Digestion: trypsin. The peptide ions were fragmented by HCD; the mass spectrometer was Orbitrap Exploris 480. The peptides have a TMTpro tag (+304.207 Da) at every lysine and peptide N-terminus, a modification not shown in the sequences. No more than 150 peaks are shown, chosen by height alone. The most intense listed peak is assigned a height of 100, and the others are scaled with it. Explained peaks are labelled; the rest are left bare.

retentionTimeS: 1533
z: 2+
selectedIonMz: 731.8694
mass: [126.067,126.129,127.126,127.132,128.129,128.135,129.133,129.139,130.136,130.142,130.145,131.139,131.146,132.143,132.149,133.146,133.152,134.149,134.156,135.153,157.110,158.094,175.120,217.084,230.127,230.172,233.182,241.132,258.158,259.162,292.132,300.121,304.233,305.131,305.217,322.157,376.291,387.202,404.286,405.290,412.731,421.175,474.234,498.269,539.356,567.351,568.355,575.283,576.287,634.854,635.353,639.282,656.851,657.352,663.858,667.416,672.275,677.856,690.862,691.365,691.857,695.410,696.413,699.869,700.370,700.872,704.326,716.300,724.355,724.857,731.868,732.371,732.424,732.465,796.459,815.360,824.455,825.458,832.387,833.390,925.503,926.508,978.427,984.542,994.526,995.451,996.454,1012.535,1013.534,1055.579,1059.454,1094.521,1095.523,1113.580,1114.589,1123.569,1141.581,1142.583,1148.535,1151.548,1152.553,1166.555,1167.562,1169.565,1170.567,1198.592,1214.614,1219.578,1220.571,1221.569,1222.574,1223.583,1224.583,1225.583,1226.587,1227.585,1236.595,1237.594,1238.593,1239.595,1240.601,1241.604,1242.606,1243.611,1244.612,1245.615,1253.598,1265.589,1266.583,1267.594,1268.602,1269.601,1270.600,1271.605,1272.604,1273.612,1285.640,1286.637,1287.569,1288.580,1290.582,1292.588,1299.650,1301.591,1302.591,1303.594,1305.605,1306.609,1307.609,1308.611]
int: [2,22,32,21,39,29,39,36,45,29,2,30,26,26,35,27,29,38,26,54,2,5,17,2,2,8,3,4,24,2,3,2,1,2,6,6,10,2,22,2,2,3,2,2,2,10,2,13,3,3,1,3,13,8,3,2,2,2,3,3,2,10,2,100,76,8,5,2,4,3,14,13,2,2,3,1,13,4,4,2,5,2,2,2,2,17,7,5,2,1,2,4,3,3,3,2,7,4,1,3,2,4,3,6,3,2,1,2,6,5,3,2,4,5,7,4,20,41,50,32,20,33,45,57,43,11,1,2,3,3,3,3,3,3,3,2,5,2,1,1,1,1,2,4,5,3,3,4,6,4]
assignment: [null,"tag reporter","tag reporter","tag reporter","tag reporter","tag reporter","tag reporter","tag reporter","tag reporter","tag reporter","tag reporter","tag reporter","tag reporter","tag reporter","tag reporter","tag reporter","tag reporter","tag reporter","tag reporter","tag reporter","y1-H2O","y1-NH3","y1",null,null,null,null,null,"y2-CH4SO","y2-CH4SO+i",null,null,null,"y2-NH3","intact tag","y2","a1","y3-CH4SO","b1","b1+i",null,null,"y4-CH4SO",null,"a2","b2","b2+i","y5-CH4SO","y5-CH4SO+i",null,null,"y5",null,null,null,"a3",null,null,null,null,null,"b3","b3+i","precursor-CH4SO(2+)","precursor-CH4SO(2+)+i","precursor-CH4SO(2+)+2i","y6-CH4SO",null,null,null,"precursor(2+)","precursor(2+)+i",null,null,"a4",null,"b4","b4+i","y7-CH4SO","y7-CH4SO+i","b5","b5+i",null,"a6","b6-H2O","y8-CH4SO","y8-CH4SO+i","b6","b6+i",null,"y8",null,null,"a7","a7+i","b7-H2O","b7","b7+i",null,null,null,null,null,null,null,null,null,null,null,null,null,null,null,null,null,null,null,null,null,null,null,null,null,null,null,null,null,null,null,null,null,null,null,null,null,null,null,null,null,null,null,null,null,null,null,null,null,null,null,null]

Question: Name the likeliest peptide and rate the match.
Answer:
#1 VYQETSEM[+15.9949]R: near certain